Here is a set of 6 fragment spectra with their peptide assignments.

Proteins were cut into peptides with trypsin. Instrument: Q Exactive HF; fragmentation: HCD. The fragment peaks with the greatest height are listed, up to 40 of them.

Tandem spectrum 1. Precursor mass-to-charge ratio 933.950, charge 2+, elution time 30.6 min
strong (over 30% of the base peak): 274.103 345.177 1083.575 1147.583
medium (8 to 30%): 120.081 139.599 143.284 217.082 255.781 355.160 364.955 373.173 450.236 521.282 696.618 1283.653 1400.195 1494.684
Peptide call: SEGVFAEPGSNASLAGVM[Oxidation]K
Reliability: 90%
Other possibilities: none
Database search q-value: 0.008
Annotated peaks:
450.236	y4
521.282	y5
1147.583	y12
217.082	b2
274.103	b3
373.173	b4
1083.575	y12-CH4SO
1283.653	y14-CH4SO
355.160	b4-H2O
345.177	a4
120.081	Imm-F

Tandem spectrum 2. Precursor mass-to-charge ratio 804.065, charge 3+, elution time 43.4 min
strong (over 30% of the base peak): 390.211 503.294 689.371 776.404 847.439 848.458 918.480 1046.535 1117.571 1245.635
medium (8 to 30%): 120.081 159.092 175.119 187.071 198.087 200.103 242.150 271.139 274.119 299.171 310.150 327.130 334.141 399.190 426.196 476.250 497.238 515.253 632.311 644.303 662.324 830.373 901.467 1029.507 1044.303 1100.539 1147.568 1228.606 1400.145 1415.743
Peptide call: GGTEVAFGEFGLQAQAASWITNR
Reliability: 99%
Other possibilities: none
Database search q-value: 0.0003
Annotated peaks:
175.119	y1
390.211	y3
503.294	y4
689.371	y5
776.404	y6
847.439	y7
918.480	y8
1046.535	y9
1117.571	y10
1245.635	y11
1415.743	y13
515.253	b6
662.324	b7
901.467	y8-NH3
1029.507	y9-NH3
1100.539	y10-NH3
1228.606	y11-NH3
198.087	b3-H2O
327.130	b4-H2O
426.196	b5-H2O
497.238	b6-H2O
644.303	b7-H2O
830.373	b9-H2O
187.071	internal GE
200.103	internal QA
242.150	internal LQ
271.139	internal AQA
274.119	internal SW
299.171	internal GLQ
334.141	internal FGE
120.081	Imm-F
159.092	Imm-W

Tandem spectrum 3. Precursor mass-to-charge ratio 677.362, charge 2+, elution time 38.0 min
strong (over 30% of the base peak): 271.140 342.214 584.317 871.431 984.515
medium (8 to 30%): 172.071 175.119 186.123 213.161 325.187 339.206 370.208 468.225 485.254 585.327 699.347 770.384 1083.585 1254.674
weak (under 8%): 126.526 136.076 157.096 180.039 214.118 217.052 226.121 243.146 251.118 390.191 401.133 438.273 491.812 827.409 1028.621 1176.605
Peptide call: VGNVLTADVFYR
Reliability: 99%
Other possibilities: none
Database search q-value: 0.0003
Annotated peaks:
175.119	y1
485.254	y3
584.317	y4
699.347	y5
770.384	y6
871.431	y7
984.515	y8
1083.585	y9
157.096	b2
271.140	b3
370.208	b4
468.225	y3-NH3
243.146	a3
342.214	a4
172.071	internal GN
186.123	internal NV-CO
213.161	internal VL
214.118	internal NV
136.076	Imm-Y

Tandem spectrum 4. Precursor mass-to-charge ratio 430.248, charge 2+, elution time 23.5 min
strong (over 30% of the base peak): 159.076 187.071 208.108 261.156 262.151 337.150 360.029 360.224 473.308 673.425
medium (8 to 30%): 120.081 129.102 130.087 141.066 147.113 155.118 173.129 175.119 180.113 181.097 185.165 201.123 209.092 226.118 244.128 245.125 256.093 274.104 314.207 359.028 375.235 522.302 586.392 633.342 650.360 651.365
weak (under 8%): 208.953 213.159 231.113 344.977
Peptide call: DASILVNK
Reliability: 99%
Other possibilities: none
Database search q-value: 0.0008
Annotated peaks:
147.113	y1
261.156	y2
360.224	y3
473.308	y4
586.392	y5
673.425	y6
187.071	b2
274.104	b3
129.102	y1-H2O
130.087	y1-NH3
244.128	y2-NH3
256.093	b3-H2O
159.076	a2
173.129	internal SI-CO
185.165	internal LV-CO
201.123	internal SI
213.159	internal LV
314.207	internal SIL

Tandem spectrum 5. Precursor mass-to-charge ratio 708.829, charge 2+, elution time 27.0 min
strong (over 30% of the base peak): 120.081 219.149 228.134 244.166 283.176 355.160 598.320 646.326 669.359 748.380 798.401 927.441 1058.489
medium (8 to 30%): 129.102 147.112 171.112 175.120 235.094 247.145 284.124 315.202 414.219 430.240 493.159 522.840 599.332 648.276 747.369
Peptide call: LGGMMEEAPADAPK
Reliability: 99%
Other possibilities: none
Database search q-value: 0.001
Annotated peaks:
147.112	y1
244.166	y2
315.202	y3
598.320	y6
669.359	y7
798.401	y8
927.441	y9
1058.489	y10
171.112	b2
228.134	b3
129.102	y1-H2O
284.124	internal PAD
355.160	internal APAD

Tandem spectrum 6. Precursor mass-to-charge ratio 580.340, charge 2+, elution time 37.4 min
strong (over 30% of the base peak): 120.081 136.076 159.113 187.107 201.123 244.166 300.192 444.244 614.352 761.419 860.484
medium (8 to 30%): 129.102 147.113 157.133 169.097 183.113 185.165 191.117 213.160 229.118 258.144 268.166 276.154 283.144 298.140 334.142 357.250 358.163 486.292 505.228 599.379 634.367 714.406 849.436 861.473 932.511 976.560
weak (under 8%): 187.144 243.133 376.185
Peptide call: SVIVFGLPAEK
Reliability: 99%
Other possibilities: none
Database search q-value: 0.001
Annotated peaks:
147.113	y1
276.154	y2
444.244	y4
614.352	y6
761.419	y7
860.484	y8
187.107	b2
300.192	b3
129.102	y1-H2O
258.144	y2-H2O
169.097	b2-H2O
159.113	a2
185.165	internal VI-CO
213.160	internal VI
268.166	internal GLP
298.140	internal PAE
120.081	Imm-F